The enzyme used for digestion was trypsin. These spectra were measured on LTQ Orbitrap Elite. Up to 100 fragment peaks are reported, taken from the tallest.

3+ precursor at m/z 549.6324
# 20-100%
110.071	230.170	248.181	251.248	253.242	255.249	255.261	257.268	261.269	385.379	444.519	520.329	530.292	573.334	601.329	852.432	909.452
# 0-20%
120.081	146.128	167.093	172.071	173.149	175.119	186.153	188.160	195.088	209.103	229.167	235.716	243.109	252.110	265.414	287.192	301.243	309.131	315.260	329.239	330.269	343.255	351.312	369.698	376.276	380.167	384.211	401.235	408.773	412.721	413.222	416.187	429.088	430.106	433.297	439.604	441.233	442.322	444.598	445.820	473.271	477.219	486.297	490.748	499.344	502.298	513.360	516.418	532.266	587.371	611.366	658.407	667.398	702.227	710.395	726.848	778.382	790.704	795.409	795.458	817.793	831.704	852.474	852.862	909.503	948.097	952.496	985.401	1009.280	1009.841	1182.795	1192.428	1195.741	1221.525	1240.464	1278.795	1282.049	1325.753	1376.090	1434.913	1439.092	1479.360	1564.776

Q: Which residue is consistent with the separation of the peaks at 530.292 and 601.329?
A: Gap 71.037: alanine (A), residue mass 71.037.

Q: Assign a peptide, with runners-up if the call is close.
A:
  [+229.1629]-GWGAHGGGAFSGK[+229.1629] [0.99]

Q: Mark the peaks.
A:
- 376.276: y1
- 433.297: y2
- 520.329: y3
- 667.398: y4
- 795.458: y6
- 852.474: y7
- 909.503: y8
- 287.192: b1
- 473.271: b2
- 530.292: b3
- 601.329: b4
- 369.698: b5(2+)
- 795.409: b6
- 852.432: b7
- 909.452: b8
- 490.748: b9(2+)
- 502.298: a3
- 573.334: a4
- 172.071: GGG internal
- 243.109: GGGA internal
- 252.110: HGG internal
- 309.131: HGGG internal
- 110.071: H immonium
- 120.081: F immonium
- 230.170: cleaved tag

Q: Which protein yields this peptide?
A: S-adenosylmethionine synthase (A0A3Q2G701), residues 274 to 286; it is shared, with other genes numbering 2.